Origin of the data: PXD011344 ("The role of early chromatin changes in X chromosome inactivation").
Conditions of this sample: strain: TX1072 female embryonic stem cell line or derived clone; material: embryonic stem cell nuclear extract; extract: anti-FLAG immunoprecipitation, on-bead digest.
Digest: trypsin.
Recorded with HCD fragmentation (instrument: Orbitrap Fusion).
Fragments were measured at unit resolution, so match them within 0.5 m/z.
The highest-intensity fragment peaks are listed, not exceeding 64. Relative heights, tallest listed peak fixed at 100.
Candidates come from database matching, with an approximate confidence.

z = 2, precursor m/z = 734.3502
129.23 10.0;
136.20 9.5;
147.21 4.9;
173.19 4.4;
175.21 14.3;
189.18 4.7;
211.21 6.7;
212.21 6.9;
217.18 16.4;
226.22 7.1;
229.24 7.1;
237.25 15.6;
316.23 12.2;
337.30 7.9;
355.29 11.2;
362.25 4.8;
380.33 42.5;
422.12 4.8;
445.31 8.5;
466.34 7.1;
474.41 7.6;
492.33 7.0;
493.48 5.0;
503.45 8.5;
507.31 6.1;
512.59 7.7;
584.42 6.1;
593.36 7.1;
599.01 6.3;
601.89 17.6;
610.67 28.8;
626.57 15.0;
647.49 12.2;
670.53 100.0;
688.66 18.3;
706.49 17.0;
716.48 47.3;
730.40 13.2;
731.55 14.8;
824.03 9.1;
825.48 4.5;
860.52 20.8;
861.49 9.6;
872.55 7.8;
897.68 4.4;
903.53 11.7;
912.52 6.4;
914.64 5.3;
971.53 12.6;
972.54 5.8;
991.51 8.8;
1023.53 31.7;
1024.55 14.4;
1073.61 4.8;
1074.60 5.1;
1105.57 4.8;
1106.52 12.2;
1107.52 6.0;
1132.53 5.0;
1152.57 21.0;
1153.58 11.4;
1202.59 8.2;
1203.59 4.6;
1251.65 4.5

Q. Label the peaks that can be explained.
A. 175.21 y1+ | 503.45 y4+ | 731.55 y6+ | 860.52 y7+ | 1023.53 y8+ | 1152.57 y9+ | 1251.65 y10+ | 626.57 y10++ | 217.18 b2+ | 316.23 b3+ | 445.31 b4+ | 647.49 b11++ | 229.24 y2-NH3+ | 189.18 a2+ | 136.20 immonium Y | 861.49 y7+ isotope | 1024.55 y8+ isotope | 1153.58 y9+ isotope

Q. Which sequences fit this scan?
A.
1) TDVEYELDEKAR (99%)

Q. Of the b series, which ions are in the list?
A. b2, b3, b4 and b11.